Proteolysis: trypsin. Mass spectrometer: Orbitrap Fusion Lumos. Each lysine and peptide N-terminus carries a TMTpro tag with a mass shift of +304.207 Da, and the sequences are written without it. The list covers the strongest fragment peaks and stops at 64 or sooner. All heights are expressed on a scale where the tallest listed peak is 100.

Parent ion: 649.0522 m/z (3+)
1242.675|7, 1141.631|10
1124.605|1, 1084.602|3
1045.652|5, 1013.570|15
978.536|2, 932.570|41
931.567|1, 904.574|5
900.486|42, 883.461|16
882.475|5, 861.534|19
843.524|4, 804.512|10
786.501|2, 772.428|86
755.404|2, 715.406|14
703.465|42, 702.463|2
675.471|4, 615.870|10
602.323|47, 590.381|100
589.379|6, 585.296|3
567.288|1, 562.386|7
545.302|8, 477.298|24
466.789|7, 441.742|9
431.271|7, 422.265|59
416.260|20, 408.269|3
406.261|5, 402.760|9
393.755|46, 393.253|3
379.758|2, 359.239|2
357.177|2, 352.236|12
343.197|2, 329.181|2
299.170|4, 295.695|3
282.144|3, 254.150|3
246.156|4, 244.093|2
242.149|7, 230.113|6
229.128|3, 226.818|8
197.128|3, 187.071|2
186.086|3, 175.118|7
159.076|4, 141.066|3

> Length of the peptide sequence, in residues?
Length: 17 residues.

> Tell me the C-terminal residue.
R, that is, arginine.

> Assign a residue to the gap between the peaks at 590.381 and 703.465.
Taking the difference yields 113.084, in agreement with leucine or isoleucine (L/I), residue mass 113.084.

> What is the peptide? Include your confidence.
TALITGALQGIGEGIAR
Probability: 0.99
Alternatives: none close

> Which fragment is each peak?
int(TG-H2O): 141.07
int(TG): 159.08
y1: 175.12
int(QG): 186.09
int(GE): 187.07
y2-NH3: 229.13
int(TGA): 230.11
int(LQ): 242.15
int(GEG): 244.09
y2: 246.16
int(LQG): 299.17
int(ITGA): 343.20
int(GIGE): 357.18
y3: 359.24
b1: 406.26
y4: 416.26
y9-H2O++: 441.74
b2: 477.30
y5: 545.30
a3: 562.39
y6-NH3: 585.30
b3: 590.38
y6: 602.32
a4: 675.47
b4: 703.47
y7: 715.41
y8-NH3: 755.40
y8: 772.43
b5-H2O: 786.50
b5: 804.51
b6-H2O: 843.52
b6: 861.53
y9-H2O: 882.48
y9-NH3: 883.46
y9: 900.49
a7: 904.57
b7: 932.57
y10: 1013.57
b8: 1045.65
y11: 1084.60
y12-NH3: 1124.61
y12: 1141.63
y13: 1242.68

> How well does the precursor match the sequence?
We calculate m/z 649.0516, so the error is +1.0 ppm.

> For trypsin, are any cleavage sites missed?
Zero missed sites.

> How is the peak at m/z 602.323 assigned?
m/z 602.323 = y6; the last 6 residues (GEGIAR), charge 1+.

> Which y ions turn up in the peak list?
y1, y2, y3, y4, y5, y6, y7, y8, y9, y10, y11, y12 and y13.